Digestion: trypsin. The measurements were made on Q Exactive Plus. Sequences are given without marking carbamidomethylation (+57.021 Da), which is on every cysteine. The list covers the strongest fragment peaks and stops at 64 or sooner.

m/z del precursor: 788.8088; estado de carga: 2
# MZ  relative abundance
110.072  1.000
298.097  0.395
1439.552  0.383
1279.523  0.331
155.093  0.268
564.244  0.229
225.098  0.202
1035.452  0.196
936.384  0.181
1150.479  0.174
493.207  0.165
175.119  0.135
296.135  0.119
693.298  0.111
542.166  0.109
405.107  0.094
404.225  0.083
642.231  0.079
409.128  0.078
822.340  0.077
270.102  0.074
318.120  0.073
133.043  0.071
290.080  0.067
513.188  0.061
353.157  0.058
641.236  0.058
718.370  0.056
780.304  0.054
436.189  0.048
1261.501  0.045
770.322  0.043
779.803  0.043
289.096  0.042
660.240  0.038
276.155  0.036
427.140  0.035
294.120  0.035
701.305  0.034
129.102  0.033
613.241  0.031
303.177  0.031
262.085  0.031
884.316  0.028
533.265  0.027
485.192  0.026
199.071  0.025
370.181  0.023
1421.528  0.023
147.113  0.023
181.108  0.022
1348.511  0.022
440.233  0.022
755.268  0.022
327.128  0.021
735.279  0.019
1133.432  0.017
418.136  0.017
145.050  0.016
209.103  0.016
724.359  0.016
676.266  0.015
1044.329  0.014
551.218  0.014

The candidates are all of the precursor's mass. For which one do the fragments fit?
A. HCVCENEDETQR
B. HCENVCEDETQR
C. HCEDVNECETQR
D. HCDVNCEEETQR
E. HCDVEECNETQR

Option C: HCEDVNECETQR. Tally of matched b and y ions: 7 for A, 9 for B, 16 for C, 7 for D and 9 for E.

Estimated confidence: 0.99
Peak identities: y1 at 175.119, y2 at 303.177, y3 at 404.225, y4 at 533.265, y5 at 693.298, y6 at 822.340, y7 at 936.384, y8 at 1035.452, y9 at 1150.479, y10 at 1279.523, y11 at 1439.552, b2 at 298.097, b3 at 427.140, b4 at 542.166, b5 at 641.236, b7 at 884.316, y5-NH3 at 676.266, y10-H2O at 1261.501, b3-H2O at 409.128, a2 at 270.102, a5 at 613.241, precursor-H2O 2+ at 779.803, internal CE-CO at 262.085, internal CE at 290.080, internal CED at 405.107, imm(H) at 110.072, imm(C(cam)) at 133.043, precursor-H2O 2+ iso1 at 780.304